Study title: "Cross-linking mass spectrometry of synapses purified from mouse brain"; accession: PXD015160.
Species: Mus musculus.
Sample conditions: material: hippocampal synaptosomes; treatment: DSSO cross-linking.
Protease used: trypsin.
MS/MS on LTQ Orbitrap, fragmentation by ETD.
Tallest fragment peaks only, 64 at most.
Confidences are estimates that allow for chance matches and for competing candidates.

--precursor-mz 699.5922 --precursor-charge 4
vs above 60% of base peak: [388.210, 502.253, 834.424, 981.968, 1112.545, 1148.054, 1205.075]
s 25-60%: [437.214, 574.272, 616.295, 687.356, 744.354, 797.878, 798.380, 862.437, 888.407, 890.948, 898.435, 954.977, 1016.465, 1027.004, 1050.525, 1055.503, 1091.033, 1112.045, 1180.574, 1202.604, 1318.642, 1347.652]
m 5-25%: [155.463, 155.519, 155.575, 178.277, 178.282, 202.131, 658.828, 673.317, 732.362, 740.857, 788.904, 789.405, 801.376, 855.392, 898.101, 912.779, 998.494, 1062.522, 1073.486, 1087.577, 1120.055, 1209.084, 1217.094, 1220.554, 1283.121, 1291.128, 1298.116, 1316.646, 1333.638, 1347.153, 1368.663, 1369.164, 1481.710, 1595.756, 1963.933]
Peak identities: 202.131 (z2), 388.210 (z3), 502.253 (z4), 616.295 (z5), 673.317 (z6), 744.354 (z7), 801.376 (z8), 888.407 (z9), 1016.465 (z10), 1073.486 (z11), 1220.554 (z12), 1333.638 (z13), 740.857 (z14++), 797.878 (z15++), 855.392 (z16++), 981.968 (z18++), 1055.503 (z19++), 1112.045 (z20++), 1180.574 (z21++), 1209.084 (z22++), 898.101 (z25+++), 437.214 (c5), 574.272 (c6), 687.356 (c7), 834.424 (c8), 1087.577 (c10), 1202.604 (c11), 1316.646 (c12), 658.828 (c12++), 732.362 (c13++), 788.904 (c14++), 862.437 (c15++), 890.948 (c16++), 954.977 (c17++), 998.494 (c18++), 1027.004 (c19++), 1062.522 (c20++), 1091.033 (c21++), 1148.054 (c22++), 1205.075 (c23++), 1298.116 (c24++), 1481.710 (z14+H), 1595.756 (z15+H), 1963.933 (z18+H), 789.405 (c14++ isotope), 798.380 (z15++ isotope), 898.435 (z25+++ isotope), 1112.545 (z20++ isotope)
Leading candidate: SGAFGHLFRPDNFIFGQSGAGNNWAK
Confidence: 0.99
PTMs: none | Elemental formula: C128H179N37O35 | Monoisotopic mass: 2794.3364 Da | Mass error: +1.2 ppm | Cleavages seen: 21 of 25 | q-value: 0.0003 | Protein match: Tubulin beta-3 chain (Tubb3, Q9ERD7) | Location: 78-103 | Taxon: Mus musculus | Order taken from the database: G2-F4, R9-P10, A25-K26